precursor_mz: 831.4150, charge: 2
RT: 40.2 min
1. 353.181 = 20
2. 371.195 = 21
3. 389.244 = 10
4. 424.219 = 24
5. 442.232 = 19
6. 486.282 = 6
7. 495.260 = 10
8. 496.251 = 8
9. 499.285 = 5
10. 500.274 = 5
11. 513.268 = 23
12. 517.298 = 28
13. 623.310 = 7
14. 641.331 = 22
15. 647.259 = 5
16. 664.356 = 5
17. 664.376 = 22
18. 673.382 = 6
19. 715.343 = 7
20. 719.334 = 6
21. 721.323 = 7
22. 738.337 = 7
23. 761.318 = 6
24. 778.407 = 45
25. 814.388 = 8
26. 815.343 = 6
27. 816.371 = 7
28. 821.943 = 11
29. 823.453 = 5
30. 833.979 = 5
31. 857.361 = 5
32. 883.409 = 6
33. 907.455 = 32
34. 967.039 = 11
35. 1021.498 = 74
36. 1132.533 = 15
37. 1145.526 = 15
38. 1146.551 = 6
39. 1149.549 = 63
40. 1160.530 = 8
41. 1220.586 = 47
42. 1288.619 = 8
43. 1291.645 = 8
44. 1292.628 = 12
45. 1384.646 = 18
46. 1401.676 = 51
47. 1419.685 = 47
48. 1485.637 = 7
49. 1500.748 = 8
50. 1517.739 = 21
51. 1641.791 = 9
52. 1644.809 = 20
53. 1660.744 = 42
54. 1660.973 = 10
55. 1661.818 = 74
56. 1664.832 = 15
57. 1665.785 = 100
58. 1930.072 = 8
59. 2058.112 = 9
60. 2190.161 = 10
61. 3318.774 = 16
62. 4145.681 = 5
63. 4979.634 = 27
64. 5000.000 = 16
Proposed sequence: ELQAAQNENFQLEK - 99%
Formula: C71H112N20O26
Monoisotopic mass: 1660.8057 Da
Precursor error: +5.9 ppm
Cleavages seen: 10 of 13
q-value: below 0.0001
Neutral mass: 1660.815 Da
Order not shown by the fragments: E1-L2, L12-K14
Identified fragments:
1. 353.181 = 20 [b3-H2O]
2. 371.195 = 21 [b3]
3. 389.244 = 10 [y3]
4. 424.219 = 24 [b4-H2O]
5. 442.232 = 19 [b4]
6. 486.282 = 6 [?]
7. 495.260 = 10 [b5-H2O]
8. 496.251 = 8 [?]
9. 499.285 = 5 [y4-H2O]
10. 500.274 = 5 [y4-NH3]
11. 513.268 = 23 [b5]
12. 517.298 = 28 [y4]
13. 623.310 = 7 [b6-H2O]
14. 641.331 = 22 [b6]
15. 647.259 = 5 [?]
16. 664.356 = 5 [?]
17. 664.376 = 22 [y5]
18. 673.382 = 6 [?]
19. 715.343 = 7 [?]
20. 719.334 = 6 [?]
21. 721.323 = 7 [?]
22. 738.337 = 7 [b7-NH3]
23. 761.318 = 6 [?]
24. 778.407 = 45 [y6]
25. 814.388 = 8 [?]
26. 815.343 = 6 [?]
27. 816.371 = 7 [?]
28. 821.943 = 11 [?]
29. 823.453 = 5 [?]
30. 833.979 = 5 [?]
31. 857.361 = 5 [?]
32. 883.409 = 6 [?]
33. 907.455 = 32 [y7]
34. 967.039 = 11 [?]
35. 1021.498 = 74 [y8]
36. 1132.533 = 15 [y9-NH3]
37. 1145.526 = 15 [b10]
38. 1146.551 = 6 [?]
39. 1149.549 = 63 [y9]
40. 1160.530 = 8 [?]
41. 1220.586 = 47 [y10]
42. 1288.619 = 8 [?]
43. 1291.645 = 8 [y11]
44. 1292.628 = 12 [?]
45. 1384.646 = 18 [?]
46. 1401.676 = 51 [y12-H2O]
47. 1419.685 = 47 [y12]
48. 1485.637 = 7 [?]
49. 1500.748 = 8 [?]
50. 1517.739 = 21 [?]
51. 1641.791 = 9 [?]
52. 1644.809 = 20 [?]
53. 1660.744 = 42 [?]
54. 1660.973 = 10 [?]
55. 1661.818 = 74 [prec]
56. 1664.832 = 15 [?]
57. 1665.785 = 100 [?]
58. 1930.072 = 8 [?]
59. 2058.112 = 9 [?]
60. 2190.161 = 10 [?]
61. 3318.774 = 16 [?]
62. 4145.681 = 5 [?]
63. 4979.634 = 27 [?]
64. 5000.000 = 16 [?]

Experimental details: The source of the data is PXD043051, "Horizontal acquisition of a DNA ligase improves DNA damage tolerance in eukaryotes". The sample comes from Adineta vaga. Recorded for this sample: material: whole animal soluble protein extract. Digestion enzyme: trypsin. Acquired on timsTOF Pro.